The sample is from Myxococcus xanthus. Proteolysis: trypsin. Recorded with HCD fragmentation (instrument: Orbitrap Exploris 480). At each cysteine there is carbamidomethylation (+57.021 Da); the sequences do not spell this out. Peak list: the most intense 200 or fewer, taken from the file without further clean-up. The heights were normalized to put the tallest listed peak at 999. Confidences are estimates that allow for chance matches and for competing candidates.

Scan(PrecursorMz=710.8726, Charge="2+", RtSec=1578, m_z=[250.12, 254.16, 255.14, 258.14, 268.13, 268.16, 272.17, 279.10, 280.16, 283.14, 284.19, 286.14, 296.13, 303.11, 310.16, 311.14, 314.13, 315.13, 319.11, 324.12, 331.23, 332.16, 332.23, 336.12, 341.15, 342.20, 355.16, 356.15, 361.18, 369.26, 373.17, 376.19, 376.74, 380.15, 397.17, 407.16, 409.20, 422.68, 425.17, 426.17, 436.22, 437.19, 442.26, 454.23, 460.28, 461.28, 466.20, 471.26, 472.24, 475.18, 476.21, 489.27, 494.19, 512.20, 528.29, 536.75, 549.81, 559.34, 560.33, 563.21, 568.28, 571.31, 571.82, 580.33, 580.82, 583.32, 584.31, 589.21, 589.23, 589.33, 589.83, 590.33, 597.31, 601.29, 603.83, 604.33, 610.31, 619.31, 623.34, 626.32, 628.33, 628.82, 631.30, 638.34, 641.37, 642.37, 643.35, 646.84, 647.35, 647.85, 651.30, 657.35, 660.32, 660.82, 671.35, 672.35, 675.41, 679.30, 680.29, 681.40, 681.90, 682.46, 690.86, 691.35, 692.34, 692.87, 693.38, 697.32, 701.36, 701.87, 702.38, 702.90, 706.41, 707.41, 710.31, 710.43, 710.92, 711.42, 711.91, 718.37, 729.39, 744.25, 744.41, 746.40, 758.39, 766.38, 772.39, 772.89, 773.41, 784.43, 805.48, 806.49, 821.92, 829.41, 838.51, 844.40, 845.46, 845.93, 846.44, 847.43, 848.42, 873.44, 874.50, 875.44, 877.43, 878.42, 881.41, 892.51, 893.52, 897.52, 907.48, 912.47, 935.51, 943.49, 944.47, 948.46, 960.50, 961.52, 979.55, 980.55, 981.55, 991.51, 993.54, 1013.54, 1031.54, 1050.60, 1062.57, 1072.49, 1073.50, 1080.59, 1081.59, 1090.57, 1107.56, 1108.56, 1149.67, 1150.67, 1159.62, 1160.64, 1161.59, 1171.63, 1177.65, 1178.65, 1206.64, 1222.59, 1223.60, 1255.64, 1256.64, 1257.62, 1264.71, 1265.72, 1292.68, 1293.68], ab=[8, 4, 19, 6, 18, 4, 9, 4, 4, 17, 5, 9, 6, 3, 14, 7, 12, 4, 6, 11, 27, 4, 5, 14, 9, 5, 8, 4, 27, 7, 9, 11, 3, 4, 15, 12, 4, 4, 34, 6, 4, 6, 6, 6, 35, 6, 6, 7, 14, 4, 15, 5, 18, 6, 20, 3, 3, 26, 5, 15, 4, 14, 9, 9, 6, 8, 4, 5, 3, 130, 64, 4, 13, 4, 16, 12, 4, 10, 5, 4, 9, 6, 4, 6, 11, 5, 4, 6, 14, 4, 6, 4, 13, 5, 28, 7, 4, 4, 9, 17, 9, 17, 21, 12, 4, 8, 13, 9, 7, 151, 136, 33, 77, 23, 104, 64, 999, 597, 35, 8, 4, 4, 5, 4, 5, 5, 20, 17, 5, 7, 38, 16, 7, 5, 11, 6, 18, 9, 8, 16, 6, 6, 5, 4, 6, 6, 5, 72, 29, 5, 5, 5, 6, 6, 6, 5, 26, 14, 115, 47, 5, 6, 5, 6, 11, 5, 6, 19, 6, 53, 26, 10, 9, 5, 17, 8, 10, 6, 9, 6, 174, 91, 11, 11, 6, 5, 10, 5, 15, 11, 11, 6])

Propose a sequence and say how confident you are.
#1 QDPTSSVFVELAK	very strong, 99%

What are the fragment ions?
- y3, 331.23
- y4, 460.28
- y5, 559.34
- y6, 706.41
- y7, 805.48
- y8, 892.51
- y9, 979.55
- y10, 1080.59
- y11, 1177.65
- y11^2, 589.33
- y12, 1292.68
- y12^2, 646.84
- b3, 341.15
- y4-H2O, 442.26
- y8-H2O, 874.50
- y11-H2O^2, 580.33
- b3-NH3, 324.12
- b4-NH3, 425.17
- b5-NH3, 512.20
- b7-H2O, 697.32
- b10-H2O, 1072.49
- p-H2O^2, 701.87
- int PTS-H2O, 268.13
- int PTS, 286.14
- int DPT-H2O, 296.13
- int DPT, 314.13
- int VEL, 342.20
- int PTSS, 373.17
- int FVE, 376.19
- int PTSSV, 472.24
- int FVEL, 489.27
- int PTSSVF, 619.31
- y3 iso1, 332.23
- b4-NH3 iso1, 426.17
- y4 iso1, 461.28
- y11-H2O^2 iso1, 580.82
- y11^2 iso1, 589.83
- y11^2 iso2, 590.33
- y6 iso1, 707.41
- y8 iso1, 893.52
- y9 iso1, 980.55
- y9 iso2, 981.55
- b10-H2O iso1, 1073.50
- y10 iso1, 1081.59
- y11 iso1, 1178.65
- y12 iso1, 1293.68

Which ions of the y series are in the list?
y3, y4, y5, y6, y7, y8, y9, y10, y11 and y12.